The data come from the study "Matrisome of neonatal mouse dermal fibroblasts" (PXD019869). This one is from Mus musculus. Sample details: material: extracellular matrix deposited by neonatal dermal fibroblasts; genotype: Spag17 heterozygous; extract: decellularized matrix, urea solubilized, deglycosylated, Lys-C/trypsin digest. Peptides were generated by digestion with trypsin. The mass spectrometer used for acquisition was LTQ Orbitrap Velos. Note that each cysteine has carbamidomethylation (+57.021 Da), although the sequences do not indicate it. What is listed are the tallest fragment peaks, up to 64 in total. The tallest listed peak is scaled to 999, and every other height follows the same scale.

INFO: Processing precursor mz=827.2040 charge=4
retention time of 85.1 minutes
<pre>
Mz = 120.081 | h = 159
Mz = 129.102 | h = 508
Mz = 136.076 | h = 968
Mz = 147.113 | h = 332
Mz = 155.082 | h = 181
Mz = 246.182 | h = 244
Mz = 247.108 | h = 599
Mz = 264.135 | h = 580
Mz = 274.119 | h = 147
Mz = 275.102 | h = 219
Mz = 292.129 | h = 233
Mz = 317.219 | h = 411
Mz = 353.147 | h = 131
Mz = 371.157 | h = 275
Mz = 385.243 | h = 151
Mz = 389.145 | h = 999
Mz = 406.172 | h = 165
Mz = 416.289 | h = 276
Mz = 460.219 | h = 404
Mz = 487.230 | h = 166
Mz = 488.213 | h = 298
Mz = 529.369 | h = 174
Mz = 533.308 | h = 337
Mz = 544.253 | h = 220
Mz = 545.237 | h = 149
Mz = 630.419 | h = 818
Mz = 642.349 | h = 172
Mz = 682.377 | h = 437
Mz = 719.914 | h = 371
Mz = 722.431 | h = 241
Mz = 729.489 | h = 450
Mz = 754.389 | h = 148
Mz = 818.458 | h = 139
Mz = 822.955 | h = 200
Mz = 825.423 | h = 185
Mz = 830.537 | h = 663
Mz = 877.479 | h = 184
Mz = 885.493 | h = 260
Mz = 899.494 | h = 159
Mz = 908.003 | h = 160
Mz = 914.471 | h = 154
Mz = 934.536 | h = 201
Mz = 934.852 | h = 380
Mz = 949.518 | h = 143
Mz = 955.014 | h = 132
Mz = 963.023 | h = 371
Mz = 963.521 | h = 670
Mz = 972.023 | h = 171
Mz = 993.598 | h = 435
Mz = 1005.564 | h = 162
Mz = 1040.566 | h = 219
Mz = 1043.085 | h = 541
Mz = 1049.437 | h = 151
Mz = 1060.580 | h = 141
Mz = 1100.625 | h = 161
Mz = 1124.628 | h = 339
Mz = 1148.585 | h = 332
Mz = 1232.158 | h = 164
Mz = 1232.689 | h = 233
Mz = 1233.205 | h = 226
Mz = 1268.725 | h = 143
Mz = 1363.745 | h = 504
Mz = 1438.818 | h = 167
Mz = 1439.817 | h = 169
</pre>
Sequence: QYNVGPLASKYPLRNLQPGSEYTVTLVAVK
ID confidence: 99%
Formula: C151H241N39O44
Mass error: +1.5 ppm
Explained intensity: 73%
Bonds covered: 16 of 29
Protein: Fibronectin (Fn1, P11276)
Location: 1040-1069
Residues whose order the peaks leave open: Q1-Y2, G5-K10, P12-L16, P18-E21
Assigned peaks: 129.102 = y1-18, 136.076 = Y immonium, 147.113 = y1, 155.082 = internal GP, 246.182 = y2, 264.135 = a2, 274.119 = b2-18, 275.102 = b2-17, 292.129 = b2, 317.219 = y3, 371.157 = internal PGSE, 385.243 = internal TLVA, 389.145 = b3-17, 406.172 = b3, 416.289 = y4, 487.230 = b4-18, 488.213 = b4-17, 529.369 = y5, 544.253 = b5-18, 545.237 = b5-17, 630.419 = y6, 682.377 = y13^2, 722.431 = internal PLRNLQ, 729.489 = y7, 754.389 = b7-18, 822.955 = p-17^4, 825.423 = b8-18, 830.537 = y8, 899.494 = b16-17^2, 908.003 = b16^2, 934.536 = y26^3, 963.023 = b17-18^2, 963.521 = b17-17^2, 972.023 = b17^2, 993.598 = y9, 1005.564 = y28^3, 1040.566 = b10-18, 1043.085 = y19^2, 1124.628 = y20^2, 1148.585 = b21-17^2, 1363.745 = y13